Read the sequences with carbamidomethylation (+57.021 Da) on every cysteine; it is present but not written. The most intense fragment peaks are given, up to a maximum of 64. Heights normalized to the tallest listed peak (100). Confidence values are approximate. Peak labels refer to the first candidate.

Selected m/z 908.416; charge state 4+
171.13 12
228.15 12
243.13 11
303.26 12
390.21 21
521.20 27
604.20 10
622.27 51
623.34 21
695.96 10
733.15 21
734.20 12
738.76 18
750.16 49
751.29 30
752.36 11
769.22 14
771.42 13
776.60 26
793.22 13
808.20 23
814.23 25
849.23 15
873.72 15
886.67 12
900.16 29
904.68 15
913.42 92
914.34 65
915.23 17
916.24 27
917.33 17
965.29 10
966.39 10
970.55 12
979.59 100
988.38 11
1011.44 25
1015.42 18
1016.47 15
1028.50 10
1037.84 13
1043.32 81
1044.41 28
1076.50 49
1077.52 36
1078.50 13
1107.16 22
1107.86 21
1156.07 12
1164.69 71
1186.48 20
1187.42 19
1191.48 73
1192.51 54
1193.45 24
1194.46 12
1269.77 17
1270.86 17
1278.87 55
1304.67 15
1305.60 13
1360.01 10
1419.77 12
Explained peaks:
303.26 → y3 +GVK
390.21 → y4 +S
750.16 → y7 +QTM
913.42 → y8 +Y
1076.50 → y9 +Y
1191.48 → y10 +D
1304.67 → y11 +L
171.13 → b2 +AV
769.22 → b8
1015.42 → b10 +FV
1186.48 → b12 +GN
849.23 → b16(2+)
1043.32 → b19(2+) +EMQ
776.60 → b21(3+) +QN
814.23 → b22(3+) +L
1360.01 → b24(2+) +DY
228.15 → y2-18
521.20 → y5 or b6
604.20 → b7-18 or y6-18
622.27 → y6 or b7
1107.16 → b20(2+) or y28(3+)
751.29 → y7 isotope
914.34 → y8 isotope
1016.47 → b10 isotope
1077.52 → y9 isotope
1192.51 → y10 isotope
1305.60 → y11 isotope
Sequence: AVAAAHTFFVGNPEHM(+15.99)EMQQNLDYYQTMSGVK
Est. probability: 0.65
Other candidates: AVAAAHTFFVGNPEHMEM(+15.99)QQNLDYYQTMSGVK [0.30]
The site of the modification is ambiguous.
Species: Homo sapiens
Observed mass: 3629.635 Da

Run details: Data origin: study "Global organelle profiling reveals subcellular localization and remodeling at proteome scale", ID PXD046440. Species listed for the study: Homo sapiens and Human coronavirus OC43. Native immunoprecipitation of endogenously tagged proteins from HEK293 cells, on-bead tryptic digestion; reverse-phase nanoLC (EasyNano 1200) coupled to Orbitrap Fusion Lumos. Sample conditions: strain: HEK293; material: cells. The peptides come from proteins digested with trypsin. Run on Orbitrap Fusion Lumos, fragmented with HCD. Fragment masses are of low resolution, good to about 0.5 m/z.